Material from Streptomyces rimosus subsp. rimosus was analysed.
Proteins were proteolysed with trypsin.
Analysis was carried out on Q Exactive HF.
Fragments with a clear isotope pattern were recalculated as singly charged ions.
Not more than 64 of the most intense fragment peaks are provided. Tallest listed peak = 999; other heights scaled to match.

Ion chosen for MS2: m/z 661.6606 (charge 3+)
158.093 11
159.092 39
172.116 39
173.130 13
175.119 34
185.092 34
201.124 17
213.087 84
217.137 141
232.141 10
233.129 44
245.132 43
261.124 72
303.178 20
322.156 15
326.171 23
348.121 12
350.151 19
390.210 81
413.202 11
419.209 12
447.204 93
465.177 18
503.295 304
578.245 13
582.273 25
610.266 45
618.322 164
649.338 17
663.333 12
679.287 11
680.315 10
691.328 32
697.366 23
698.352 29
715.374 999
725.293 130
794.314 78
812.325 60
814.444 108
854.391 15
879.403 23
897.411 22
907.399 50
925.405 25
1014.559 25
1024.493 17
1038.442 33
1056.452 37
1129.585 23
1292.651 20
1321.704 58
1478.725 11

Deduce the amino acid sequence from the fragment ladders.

The precursor at m/z 661.6606, charge 3+, has a neutral mass of 1981.960 Da.

Series: y; read from: C-terminus; start: water plus a proton (19.018):
y1 175.119: +156.101 = R
y2 232.141: +57.022 = G
y3 303.178: +71.037 = A
y4 390.210: +87.032 = S
y5 503.295: +113.085 = L/I
y6 618.322: +115.027 = D
y7 715.374: +97.052 = P
y8 814.444: +99.070 = V
y10 1014.559: +200.115 = a mass that would fit L/I + S, or T + V
y11 1129.585: +115.026 = D
y12 1292.651: +163.066 = Y
y13 1478.725: +186.074 = W
MH+ minus the last y ion: 504.24 = a gap, not read here

In the b series, reading runs from the N-terminus and begins at a proton (1.007):
b2 245.132: +244.125 = a mass that would fit F + P, or L/I + M
b? 691.328: +446.196 = a gap, not read here
b? 854.391: +163.063 = Y
b? 1056.452: +202.061 = a mass that would fit A + M, or D + S

Between the cleavages of b 245.132 and y 1478.725, by the precursor mass: 260.12 = a mass that would fit L/I + M(+15.99), or P + Y
Between the cleavages of b 1056.452 and y 1014.559, by the precursor mass: 87.04 = S
Between the cleavages of b 1056.452 and y 814.444, by the precursor mass: 113.08 = L/I

So far the sequence reads {244.125}{260.12}WYDSLVPDLSAGR, with masses in place of the unread parts. Each L may be isoleucine.

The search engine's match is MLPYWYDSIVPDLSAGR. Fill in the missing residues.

- ML: calculated 244.125, observed 244.125
- PY: calculated 260.116, observed 260.12
The peptide's calculated mass is 1981.961 Da.

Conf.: 99%
Fragment assignments: 158.093 (y1-NH3), 159.092 (imm W), 173.130 (internal SI-CO), 175.119 (y1), 185.092 (internal PD-CO), 201.124 (internal SI), 213.087 (internal PD), 217.137 (a2), 232.141 (y2), 233.129 (internal PY-CO), 245.132 (b2), 261.124 (internal PY), 303.178 (y3), 322.156 (internal YW-CO), 326.171 (internal PDL), 350.151 (internal YW), 390.210 (y4), 413.202 (internal PDLS), 447.204 (internal PYW), 465.177 (internal WYD), 503.295 (y5), 610.266 (internal PYWY), 618.322 (y6), 663.333 (a5), 691.328 (b5), 697.366 (y7-H2O), 698.352 (y7-NH3), 715.374 (y7), 725.293 (internal PYWYD), 812.325 (internal PYWYDS), 814.444 (y8), 854.391 (b6), 1014.559 (y10), 1038.442 (b8-H2O), 1056.452 (b8), 1129.585 (y11), 1292.651 (y12), 1478.725 (y13)